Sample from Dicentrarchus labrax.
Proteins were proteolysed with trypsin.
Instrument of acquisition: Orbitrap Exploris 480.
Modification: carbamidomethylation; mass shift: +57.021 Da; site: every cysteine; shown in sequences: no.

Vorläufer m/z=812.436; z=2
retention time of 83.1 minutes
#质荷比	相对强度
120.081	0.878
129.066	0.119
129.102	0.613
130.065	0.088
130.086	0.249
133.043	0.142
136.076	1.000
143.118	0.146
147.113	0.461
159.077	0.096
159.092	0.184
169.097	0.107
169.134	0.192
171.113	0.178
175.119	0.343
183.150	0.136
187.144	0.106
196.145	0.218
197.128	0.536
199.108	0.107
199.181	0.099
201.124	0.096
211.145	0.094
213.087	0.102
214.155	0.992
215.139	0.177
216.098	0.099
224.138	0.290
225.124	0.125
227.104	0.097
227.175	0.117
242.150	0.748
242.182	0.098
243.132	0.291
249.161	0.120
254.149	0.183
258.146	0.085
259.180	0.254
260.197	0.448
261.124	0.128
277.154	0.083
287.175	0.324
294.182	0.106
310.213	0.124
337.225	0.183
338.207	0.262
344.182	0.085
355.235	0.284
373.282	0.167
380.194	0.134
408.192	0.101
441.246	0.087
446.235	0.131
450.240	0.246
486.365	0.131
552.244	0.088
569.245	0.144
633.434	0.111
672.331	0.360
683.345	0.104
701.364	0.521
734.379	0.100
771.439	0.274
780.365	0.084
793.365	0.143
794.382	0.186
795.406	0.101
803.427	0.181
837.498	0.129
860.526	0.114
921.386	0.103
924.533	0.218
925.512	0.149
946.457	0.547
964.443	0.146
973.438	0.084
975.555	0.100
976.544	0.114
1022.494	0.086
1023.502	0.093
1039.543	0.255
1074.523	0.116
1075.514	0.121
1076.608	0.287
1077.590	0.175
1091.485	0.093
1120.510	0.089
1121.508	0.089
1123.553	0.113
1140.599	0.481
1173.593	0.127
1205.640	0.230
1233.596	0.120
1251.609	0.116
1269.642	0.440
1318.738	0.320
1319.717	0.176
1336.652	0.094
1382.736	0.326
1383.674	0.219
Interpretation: QLLETDSGM(ox)FLILK - high, 99%
Formula: C73H122N16O23S | Calculated mass: 1622.8589 Da | Intensity explained: 43% | Bonds covered: 11 of 13 | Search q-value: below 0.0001 | Source protein: B30.2/SPRY domain-containing protein (si:ch211-14a17.10, A0A8P4GA14) | Location: 138-151 | Neutral mass: 1622.857 Da | Order taken from the database: Q1-L2, G8-M9
Explained peaks:
mz,ion
147.113,y1
260.197,y2
373.282,y3
486.365,y4
633.434,y5
837.498,y7
924.533,y8
1039.543,y9
1140.599,y10
1269.642,y11
1382.736,y12
242.150,b2
355.235,b3
1251.609,b11
129.102,y1-H2O
130.086,y1-NH3
860.526,y8-CH4SO
975.555,y9-CH4SO
1205.640,y11-CH4SO
683.345,y12-NH3++
224.138,b2-H2O
225.124,b2-NH3
337.225,b3-H2O
338.207,b3-NH3
973.438,b9-H2O
1120.510,b10-H2O
1233.596,b11-H2O
214.155,a2
803.427,precursor-H2O++
344.182,int. LET
120.081,imm F
1121.508,b10-H2O 13C